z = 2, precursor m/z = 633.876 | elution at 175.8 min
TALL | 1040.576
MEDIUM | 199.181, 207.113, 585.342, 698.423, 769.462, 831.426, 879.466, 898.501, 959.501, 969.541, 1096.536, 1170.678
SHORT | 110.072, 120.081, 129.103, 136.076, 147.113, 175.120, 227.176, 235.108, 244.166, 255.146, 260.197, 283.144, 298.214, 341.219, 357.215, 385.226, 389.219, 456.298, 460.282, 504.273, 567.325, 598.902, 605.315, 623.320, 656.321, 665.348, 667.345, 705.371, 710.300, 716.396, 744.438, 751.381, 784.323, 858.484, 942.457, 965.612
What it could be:
  LIAAEALEALPR | 99%
Chemical formula: C57H99N15O17
Calculated mass: 1265.7343 Da
Intensity explained: 69%
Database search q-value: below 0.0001
Protein match: N-acetyltransferase B complex (NatB) non catalytic subunit (BN1205_045650, V4ZCZ1)
Protein positions: 889-900
Stretches of unproven order: A9-P11
Annotation:
* 175.120 = y1
* 199.181 = a2
* 227.176 = b2
* 255.146 = y2-NH3
* 298.214 = b3
* 456.298 = y4
* 567.325 = y5-H2O
* 585.342 = y5
* 698.423 = y6
* 769.462 = y7
* 898.501 = y8
* 969.541 = y9
* 1040.576 = y10

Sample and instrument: Organisms in this study: Homo sapiens and Toxoplasma gondii RH. Recorded for this sample: strain: RH AP2XII-1 mAID / AP2XI-2 mAID; material: infected human foreskin fibroblast cells; genotype: AP2XII-1 and AP2XI-2 conditional double knockdown (auxin-inducible degron); treatment: indole-3-acetic acid (AP2 depletion); time: 48 h; medium: DMEM with 10% fetal bovine serum. Cleavage enzyme: trypsin. The instrument used was Q Exactive HF.